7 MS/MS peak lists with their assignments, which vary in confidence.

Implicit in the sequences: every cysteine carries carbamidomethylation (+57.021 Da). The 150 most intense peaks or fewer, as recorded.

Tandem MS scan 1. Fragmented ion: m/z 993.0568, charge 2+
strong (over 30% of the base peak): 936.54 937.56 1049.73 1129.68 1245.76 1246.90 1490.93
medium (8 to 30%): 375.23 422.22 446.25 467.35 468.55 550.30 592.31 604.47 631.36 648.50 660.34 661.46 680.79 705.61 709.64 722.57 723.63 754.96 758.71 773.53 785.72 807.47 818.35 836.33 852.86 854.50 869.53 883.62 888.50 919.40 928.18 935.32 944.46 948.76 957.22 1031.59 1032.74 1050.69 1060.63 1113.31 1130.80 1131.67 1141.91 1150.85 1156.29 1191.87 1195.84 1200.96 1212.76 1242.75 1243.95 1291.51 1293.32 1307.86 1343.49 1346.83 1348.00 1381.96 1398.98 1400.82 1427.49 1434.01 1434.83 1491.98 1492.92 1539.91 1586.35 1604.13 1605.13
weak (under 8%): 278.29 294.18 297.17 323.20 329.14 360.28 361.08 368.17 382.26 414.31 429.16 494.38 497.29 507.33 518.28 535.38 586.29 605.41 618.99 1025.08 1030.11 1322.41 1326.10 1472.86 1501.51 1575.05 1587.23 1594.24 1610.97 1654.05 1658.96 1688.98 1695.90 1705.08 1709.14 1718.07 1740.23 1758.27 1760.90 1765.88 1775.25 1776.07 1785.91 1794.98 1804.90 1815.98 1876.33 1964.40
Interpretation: LPGNLGSTPVLYLTLANNK
Reliability: very high
Elemental formula: C90H149N23O27
Theoretical neutral mass: 1984.0993 Da
Fragment matches: 1245.76 is y11, 936.54 is y8 or b10, 1246.90 is y11 isotope, 1490.93 is y14, 1049.73 is y9, 1491.98 is y14 isotope, 1434.01 is y13, 1346.83 is y12, 660.34 is y6, 1212.76 is b12, 773.53 is y7, 1348.00 is y12 isotope, 375.23 is y3, 1032.74 is b11-NH3 or y9-NH3, 1050.69 is y9 isotope, 1604.13 is y15, 446.25 is y4, 1031.59 is b11-H2O or y9-H2O, 1307.86 is b13-H2O, 1605.13 is y15 isotope, 467.35 is a5, 1434.83 is y13 isotope, 1539.91 is b15, 1610.97 is b16, 1472.86 is y14-H2O, 535.38 is b6-NH3, 382.26 is b4, 1718.07 is y16

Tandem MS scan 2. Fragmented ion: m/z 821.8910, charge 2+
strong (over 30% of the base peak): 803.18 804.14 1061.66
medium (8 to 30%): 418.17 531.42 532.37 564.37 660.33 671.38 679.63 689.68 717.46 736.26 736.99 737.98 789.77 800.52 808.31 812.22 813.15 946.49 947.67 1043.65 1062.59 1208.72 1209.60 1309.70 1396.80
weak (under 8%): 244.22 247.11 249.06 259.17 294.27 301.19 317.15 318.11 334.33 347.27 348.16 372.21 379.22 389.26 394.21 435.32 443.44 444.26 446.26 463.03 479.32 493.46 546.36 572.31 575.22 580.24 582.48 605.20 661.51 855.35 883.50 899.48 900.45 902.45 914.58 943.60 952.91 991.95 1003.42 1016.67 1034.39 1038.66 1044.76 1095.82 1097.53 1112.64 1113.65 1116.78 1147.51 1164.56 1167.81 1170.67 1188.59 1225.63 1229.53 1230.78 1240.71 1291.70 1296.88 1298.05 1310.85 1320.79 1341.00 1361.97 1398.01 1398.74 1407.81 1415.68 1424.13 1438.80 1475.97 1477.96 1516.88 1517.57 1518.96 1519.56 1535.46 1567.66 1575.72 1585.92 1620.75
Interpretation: VFSTFN(deam)QTGELAGDR
Reliability: moderate
Alternative assignments: VFSTFNQ(deam)TGELAGDR, very low
Fragment matches for the leading candidate: 1061.66 is y10, 1062.59 is y10 isotope, 946.49 is y9, 717.46 is y7, 800.52 is y8-H2O, 418.17 is y4, 531.42 is y5, 808.31 is b7-NH3, 1208.72 is y11, 660.33 is y6, 679.63 is b6-H2O, 1396.80 is y13, 947.67 is y9 isotope, 564.37 is b5-H2O, 1043.65 is y10-H2O, 1309.70 is y12, 582.48 is b5, 347.27 is y3, 1296.88 is b12, 1044.76 is y10-H2O isotope, 435.32 is b4, 1298.05 is b12 isotope, 1310.85 is y12 isotope, 1291.70 is y12-H2O, 1225.63 is b11, 1112.64 is b10, 334.33 is b3

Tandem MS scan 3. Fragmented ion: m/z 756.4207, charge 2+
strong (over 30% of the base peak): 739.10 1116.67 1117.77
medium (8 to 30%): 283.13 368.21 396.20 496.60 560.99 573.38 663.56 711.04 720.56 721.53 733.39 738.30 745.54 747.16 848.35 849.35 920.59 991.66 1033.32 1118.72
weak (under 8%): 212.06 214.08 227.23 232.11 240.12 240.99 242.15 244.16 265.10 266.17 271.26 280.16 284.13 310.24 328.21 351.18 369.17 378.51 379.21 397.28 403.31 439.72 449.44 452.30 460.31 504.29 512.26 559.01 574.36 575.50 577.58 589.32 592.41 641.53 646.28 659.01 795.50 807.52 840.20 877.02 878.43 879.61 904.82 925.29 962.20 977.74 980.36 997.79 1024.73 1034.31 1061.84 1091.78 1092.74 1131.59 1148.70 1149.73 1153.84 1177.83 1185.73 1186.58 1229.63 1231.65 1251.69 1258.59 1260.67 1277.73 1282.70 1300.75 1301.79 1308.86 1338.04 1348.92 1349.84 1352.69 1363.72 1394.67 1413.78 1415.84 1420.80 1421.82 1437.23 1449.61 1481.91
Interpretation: PNAIPVIQNINYR
Reliability: very high
Elemental formula: C68H110N20O19
Theoretical neutral mass: 1510.8256 Da
Fragment matches: 1116.67 is y9, 1117.77 is y9 isotope, 396.20 is b4, 747.16 is precursor-H2O++, 368.21 is a4, 283.13 is b3, 920.59 is y7, 807.52 is y6, 1300.75 is y11, 592.41 is b6, 559.01 is y9++, 397.28 is b4 isotope, 452.30 is y3, 1301.79 is y11 isotope, 1229.63 is y10

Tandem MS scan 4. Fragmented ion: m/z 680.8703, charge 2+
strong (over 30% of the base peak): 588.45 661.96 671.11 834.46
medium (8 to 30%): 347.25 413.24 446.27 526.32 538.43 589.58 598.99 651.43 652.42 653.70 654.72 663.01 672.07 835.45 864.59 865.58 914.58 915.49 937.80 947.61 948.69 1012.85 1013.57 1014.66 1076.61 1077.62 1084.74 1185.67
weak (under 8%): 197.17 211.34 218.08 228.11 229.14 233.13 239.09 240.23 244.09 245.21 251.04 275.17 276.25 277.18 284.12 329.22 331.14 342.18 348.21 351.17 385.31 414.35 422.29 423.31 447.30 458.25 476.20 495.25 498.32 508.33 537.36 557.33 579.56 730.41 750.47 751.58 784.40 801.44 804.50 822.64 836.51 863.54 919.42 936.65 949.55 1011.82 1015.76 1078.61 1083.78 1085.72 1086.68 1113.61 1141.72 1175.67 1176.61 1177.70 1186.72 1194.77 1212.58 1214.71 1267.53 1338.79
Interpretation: AIVELCDIVATR via the M+1 peak
Reliability: very high
Elemental formula: C58H102N16O19S
Theoretical neutral mass: 1358.7228 Da
Fragment matches: 588.45 is y10++, 671.11 is precursor-H2O++, 834.46 is y7, 1013.57 is b9, 347.25 is y3, 1084.74 is b10, 947.61 is y8, 835.45 is y7 isotope, 526.32 is b5, 1076.61 is y9, 446.27 is y4, 914.58 is b8, 1077.62 is y9 isotope, 1014.66 is b9 isotope, 948.69 is y8 isotope, 915.49 is b8 isotope, 413.24 is b4, 1185.67 is b11, 276.25 is y2, 498.32 is a5, 1175.67 is y10, 1085.72 is b10 isotope, 284.12 is b3, 801.44 is b7, 508.33 is b5-H2O, 447.30 is y4 isotope, 329.22 is y3-H2O, 1176.61 is y10 isotope, 385.31 is a4, 414.35 is b4 isotope, 1186.72 is b11 isotope

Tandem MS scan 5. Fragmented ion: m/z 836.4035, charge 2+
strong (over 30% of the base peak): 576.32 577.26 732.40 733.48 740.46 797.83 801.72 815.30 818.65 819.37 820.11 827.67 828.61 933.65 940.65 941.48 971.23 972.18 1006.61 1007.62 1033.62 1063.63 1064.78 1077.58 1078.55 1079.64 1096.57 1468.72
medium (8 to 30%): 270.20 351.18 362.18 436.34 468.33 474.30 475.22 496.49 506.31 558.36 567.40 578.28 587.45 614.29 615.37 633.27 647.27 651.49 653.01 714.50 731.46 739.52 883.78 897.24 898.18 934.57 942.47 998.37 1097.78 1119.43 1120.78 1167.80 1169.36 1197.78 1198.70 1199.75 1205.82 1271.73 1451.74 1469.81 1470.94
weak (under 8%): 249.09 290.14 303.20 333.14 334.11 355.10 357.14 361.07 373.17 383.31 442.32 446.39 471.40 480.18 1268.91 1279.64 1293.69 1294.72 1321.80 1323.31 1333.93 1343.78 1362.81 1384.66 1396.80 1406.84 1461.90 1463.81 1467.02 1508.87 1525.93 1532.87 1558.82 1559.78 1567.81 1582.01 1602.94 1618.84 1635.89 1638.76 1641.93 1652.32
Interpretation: (fo)-DAFLSAVNSYPQFGK
Reliability: high
Elemental formula: C77H110N18O24
Theoretical neutral mass: 1670.7940 Da
Protein: chitinase (POPTR_019G094000, B9IQS9)
Protein positions: 103-117
Fragment matches: 576.32 is y5, 1078.55 is b10-H2O, 940.65 is y8, 827.67 is precursor-H2O++, 941.48 is y8 isotope, 1468.72 is b13, 1096.57 is b10, 732.40 is b7, 615.37 is b6-H2O, 739.52 is y6, 714.50 is b7-H2O, 633.27 is b6, 1197.78 is y11, 475.22 is b4, 351.18 is y3, 1469.81 is b13 isotope, 1451.74 is b13-NH3, 362.18 is b3, 558.36 is y5-H2O, 1321.80 is b12

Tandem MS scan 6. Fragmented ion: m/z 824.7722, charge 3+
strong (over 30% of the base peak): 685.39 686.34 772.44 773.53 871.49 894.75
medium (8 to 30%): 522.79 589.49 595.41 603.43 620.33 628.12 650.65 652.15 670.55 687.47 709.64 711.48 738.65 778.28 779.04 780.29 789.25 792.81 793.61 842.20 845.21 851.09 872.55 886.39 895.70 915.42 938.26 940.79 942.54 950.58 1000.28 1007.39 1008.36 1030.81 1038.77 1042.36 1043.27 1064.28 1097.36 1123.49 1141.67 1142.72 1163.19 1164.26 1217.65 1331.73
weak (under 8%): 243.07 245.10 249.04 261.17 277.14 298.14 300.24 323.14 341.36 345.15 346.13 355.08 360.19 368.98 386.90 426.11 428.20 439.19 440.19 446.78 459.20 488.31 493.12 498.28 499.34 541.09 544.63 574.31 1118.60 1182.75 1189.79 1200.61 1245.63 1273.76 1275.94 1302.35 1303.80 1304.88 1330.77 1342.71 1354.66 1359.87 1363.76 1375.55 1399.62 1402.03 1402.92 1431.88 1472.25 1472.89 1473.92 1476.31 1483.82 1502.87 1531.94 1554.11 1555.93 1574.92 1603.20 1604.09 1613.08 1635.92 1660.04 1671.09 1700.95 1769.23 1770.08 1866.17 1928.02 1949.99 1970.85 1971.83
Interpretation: KVDLFEN(deam)GTIAIVEAVSPELGNR
Reliability: high
Elemental formula: C109H178N28O37
Theoretical neutral mass: 2471.2908 Da
Fragment matches: 772.44 is y7, 685.39 is y6, 894.75 is b17++, 871.49 is y8, 686.34 is y6 isotope, 773.53 is y7 isotope, 886.39 is b8-H2O, 851.09 is b16++, 1123.49 is y21++, 842.20 is b16-H2O++, 652.15 is b12++, 872.55 is y8 isotope, 1064.28 is b20++, 942.54 is y9, 595.41 is b11++, 1007.39 is b19++, 603.43 is b5, 1118.60 is b10, 1189.79 is b11, 1354.66 is y13, 459.20 is y4, 386.90 is y7++, 439.19 is b4-NH3, 1700.95 is b16

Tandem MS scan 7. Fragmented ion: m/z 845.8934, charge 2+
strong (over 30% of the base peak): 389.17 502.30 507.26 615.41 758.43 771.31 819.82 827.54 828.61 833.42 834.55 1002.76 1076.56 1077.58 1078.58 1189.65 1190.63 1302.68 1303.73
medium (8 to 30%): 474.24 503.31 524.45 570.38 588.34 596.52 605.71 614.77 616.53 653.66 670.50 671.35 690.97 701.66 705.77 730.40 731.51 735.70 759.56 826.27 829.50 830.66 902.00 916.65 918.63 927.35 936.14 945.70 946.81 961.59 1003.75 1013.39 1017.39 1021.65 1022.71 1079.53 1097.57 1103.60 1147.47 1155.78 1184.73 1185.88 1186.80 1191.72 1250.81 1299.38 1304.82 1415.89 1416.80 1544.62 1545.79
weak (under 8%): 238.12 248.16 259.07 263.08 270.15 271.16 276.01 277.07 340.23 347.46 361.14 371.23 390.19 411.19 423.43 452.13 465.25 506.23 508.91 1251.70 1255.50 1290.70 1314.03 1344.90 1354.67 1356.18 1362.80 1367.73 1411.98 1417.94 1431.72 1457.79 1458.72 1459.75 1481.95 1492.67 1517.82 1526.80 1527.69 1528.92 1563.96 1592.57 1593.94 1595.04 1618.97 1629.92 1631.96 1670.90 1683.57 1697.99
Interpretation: N(deam)CIIIDQYYCLSK
Reliability: very high
Elemental formula: C74H115N17O24S2
Theoretical neutral mass: 1689.7742 Da
Fragment matches: 1189.65 is y9, 1076.56 is y8, 1190.63 is y9 isotope, 1077.58 is y8 isotope, 1302.68 is y10, 615.41 is b5, 502.30 is b4, 389.17 is b3, 507.26 is y4, 1303.73 is y10 isotope, 833.42 is y6, 670.50 is y5, 1184.73 is b9, 1021.65 is b8, 1022.71 is b8 isotope, 730.40 is b6, 961.59 is y7, 616.53 is b5 isotope, 1544.62 is b12, 671.35 is y5 isotope, 1545.79 is b12 isotope, 1185.88 is b9 isotope, 474.24 is a4, 503.31 is b4 isotope, 1415.89 is y11, 1527.69 is b12-NH3, 390.19 is b3 isotope, 248.16 is a2, 371.23 is b3-H2O, 1526.80 is b12-H2O, 1457.79 is b11, 259.07 is b2-NH3, 276.01 is b2, 361.14 is a3

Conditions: The material is from Populus tremula x Populus alba. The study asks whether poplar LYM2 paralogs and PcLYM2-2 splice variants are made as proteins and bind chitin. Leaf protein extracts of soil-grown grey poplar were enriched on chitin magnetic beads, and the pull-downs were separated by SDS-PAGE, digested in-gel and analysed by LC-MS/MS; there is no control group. The proteins had been digested by trypsin. Which instrument? LTQ Orbitrap Velos. Fragments were measured at unit resolution, so match them within 0.5 m/z.